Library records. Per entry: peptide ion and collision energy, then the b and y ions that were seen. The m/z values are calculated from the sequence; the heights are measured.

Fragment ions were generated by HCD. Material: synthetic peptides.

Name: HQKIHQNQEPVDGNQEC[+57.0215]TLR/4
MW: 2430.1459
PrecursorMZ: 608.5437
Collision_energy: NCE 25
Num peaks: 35
175.119 18 y1
266.125 3 b2
275.144 5 y4 2+
288.203 10 y2
339.666 6 y5 2+
381.860 18 b9 3+
389.251 25 y3
403.695 15 y6 2+
414.211 58 b10 3+
447.234 6 b11 3+
460.716 5 y7 2+
485.576 13 b12 3+
489.227 3 y8 2+
504.583 5 b13 3+
507.765 11 b8 2+
542.597 24 b14 3+
546.741 7 y9 2+
549.281 86 y4
572.286 100 b9 2+
585.284 35 b15 3+
620.813 16 b10 2+
628.298 13 b16 3+
670.347 84 b11 2+
678.324 73 y5
727.860 54 b12 2+
756.371 40 b13 2+
765.370 3 y19 3+
806.383 27 y6
813.393 30 b14 2+
877.422 16 b15 2+
920.425 6 y7
941.943 8 b16 2+
977.447 6 y8
1092.474 14 y9
1143.565 3 b9

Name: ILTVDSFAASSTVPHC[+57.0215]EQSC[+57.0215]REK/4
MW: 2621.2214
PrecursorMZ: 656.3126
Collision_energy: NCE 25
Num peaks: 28
147.113 6 y1
227.175 61 b2
276.155 4 y2
328.223 11 b3
340.163 4 y5 2+
444.192 10 y10 3+
539.908 6 y13 3+
568.919 18 y14 3+
592.598 7 y15 3+
616.277 6 y16 3+
665.300 10 y17 3+
665.785 100 y10 2+
694.311 7 y18 3+
715.319 21 y11 2+
732.653 13 y19 3+
765.676 13 y20 3+
765.843 32 y12 2+
776.419 8 b7
799.358 58 y21 3+
809.359 54 y13 2+
837.053 13 y22 3+
847.456 8 b8
852.875 89 y14 2+
888.394 70 y15 2+
923.912 48 y16 2+
997.446 18 y17 2+
1040.962 14 y18 2+
1098.476 46 y19 2+

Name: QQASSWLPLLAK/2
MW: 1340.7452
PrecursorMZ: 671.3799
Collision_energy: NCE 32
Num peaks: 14
147.113 12 y1
218.150 24 y2
257.124 13 b2
328.162 5 b3
331.234 19 y3
415.194 1 b4
444.318 4 y4
541.371 100 y5
654.455 26 y6
801.389 2 b7
840.534 18 y7
927.566 18 y8
1014.598 20 y9
1085.635 25 y10

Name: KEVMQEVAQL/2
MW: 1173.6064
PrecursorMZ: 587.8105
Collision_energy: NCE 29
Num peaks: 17
132.102 25 y1
258.145 5 b2
260.160 29 y2
308.660 4 b5 2+
331.198 12 y3
357.213 17 b3
373.181 18 b6 2+
422.715 20 b7 2+
430.266 2 y4
458.234 10 b8 2+
488.254 10 b4
522.263 4 b9 2+
616.312 21 b5
745.355 85 b6
844.423 100 b7
915.460 78 b8
1043.519 40 b9

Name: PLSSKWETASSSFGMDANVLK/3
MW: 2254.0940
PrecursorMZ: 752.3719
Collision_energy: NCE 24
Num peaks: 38
147.113 12 y1
211.144 16 b2
260.197 11 y2
298.176 4 b3
359.265 2 y3
465.240 2 b8 2+
497.755 11 y9 2+
500.759 7 b9 2+
513.303 3 b5
544.275 7 b10 2+
544.345 10 y5
587.791 9 b11 2+
628.303 4 y12 2+
631.307 12 b12 2+
659.372 21 y6
699.382 3 b6
704.841 8 b13 2+
714.345 5 y14 2+
733.352 13 b14 2+
790.413 19 y7
828.425 6 b7
847.434 100 y8
856.385 7 b16 2+
871.906 5 y16 2+
929.473 5 b8
948.925 5 b18 2+
979.470 6 y18 2+
994.503 43 y9
998.459 5 b19 2+
1000.510 11 b9
1022.986 30 y19 2+
1079.528 5 y20 2+
1081.535 22 y10
1087.542 10 b10
1168.567 13 y11
1174.574 3 b11
1255.599 12 y12
1261.606 7 b12

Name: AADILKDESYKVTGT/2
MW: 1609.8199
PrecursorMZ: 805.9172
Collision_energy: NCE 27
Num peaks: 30
120.066 3 y1
143.081 17 b2
177.087 7 y2
258.108 100 b3
278.135 20 y3
371.193 100 b4
377.203 17 y4
484.277 43 b5
505.298 23 y5
564.283 10 y10 2+
612.372 3 b6
617.819 13 b11 2+
620.825 13 y11 2+
667.354 93 b12 2+
668.361 17 y6
677.367 17 y12 2+
717.877 53 b13 2+
727.398 17 b7
734.880 13 y13 2+
746.388 27 b14 2+
755.393 17 y7
856.441 13 b8
884.436 7 y8
943.473 10 b9
999.463 23 y9
1106.536 27 b10
1127.558 27 y10
1234.631 17 b11
1240.642 17 y11
1333.700 13 b12

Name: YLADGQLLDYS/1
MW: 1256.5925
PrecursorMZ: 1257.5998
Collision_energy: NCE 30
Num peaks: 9
269.113 14 y2
277.155 100 b2
348.192 44 b3
463.219 76 b4
520.240 24 b5
648.299 100 b6
761.383 87 b7
874.467 14 b8
989.494 45 b9

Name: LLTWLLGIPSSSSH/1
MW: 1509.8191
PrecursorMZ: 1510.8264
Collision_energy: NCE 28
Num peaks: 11
514.302 3 b4
601.258 100 y6
627.386 4 b5
714.342 6 y7
771.363 24 y8
797.492 16 b7
884.447 9 y9
910.576 14 b8
997.531 3 y10
1183.611 4 y11
1284.658 4 y12

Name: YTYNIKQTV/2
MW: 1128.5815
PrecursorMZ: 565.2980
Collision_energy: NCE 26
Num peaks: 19
118.086 16 y1
219.134 33 y2
265.118 77 b2
347.193 6 y3
428.182 2 b3
433.243 12 y7 2+
456.235 4 b7 2+
475.287 45 y4
483.766 6 y8 2+
506.759 13 b8 2+
542.225 14 b4
588.372 23 y5
655.309 17 b5
702.414 42 y6
783.404 5 b6
865.478 100 y7
911.462 23 b7
966.525 28 y8
1012.510 14 b8

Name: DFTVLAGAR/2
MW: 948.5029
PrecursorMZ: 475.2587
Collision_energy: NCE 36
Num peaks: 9
175.119 19 y1
246.156 2 y2
263.103 26 b2
303.178 18 y3
364.150 13 b3
374.215 46 y4
487.299 100 y5
586.367 45 y6
687.415 61 y7